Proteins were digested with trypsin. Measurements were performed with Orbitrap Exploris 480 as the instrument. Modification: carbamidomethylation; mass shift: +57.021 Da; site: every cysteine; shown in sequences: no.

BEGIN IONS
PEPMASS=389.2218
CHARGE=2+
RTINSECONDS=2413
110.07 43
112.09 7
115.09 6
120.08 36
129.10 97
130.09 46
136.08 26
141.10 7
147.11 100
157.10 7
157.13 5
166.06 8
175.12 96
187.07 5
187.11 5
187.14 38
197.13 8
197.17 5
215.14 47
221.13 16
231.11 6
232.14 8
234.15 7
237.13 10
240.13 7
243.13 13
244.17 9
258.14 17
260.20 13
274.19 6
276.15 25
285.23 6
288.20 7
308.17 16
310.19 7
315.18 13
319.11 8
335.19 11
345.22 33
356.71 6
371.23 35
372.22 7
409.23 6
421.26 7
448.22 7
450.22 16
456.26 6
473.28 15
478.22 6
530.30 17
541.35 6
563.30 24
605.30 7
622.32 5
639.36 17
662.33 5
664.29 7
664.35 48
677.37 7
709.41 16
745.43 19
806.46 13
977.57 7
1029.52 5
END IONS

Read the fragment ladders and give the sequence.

The precursor has m/z 389.2218 and charge 2+, which gives a neutral mass of 776.429 Da.

y ions read from the C-terminal end; the starting point is water plus a proton (19.018):
y1 147.11: +128.09 = K
y2 234.15: +87.04 = S
y3 335.19: +101.04 = T
y4 450.22: +115.03 = D
y5 563.30: +113.08 = L/I
y6 664.35: +101.05 = T
The whole peptide (MH+) lies 113.09 above the last y ion, matching L/I

Result: ITIDTSK, 776.428 Da (calculated). Caveat: nothing in these steps tells L from I.

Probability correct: 0.99
Assigned peaks:
129.10  y1-18
130.09  y1-17
147.11  y1
187.14  a2
197.13  b2-18
215.14  b2
234.15  y2
335.19  y3
450.22  y4
563.30  y5
664.35  y6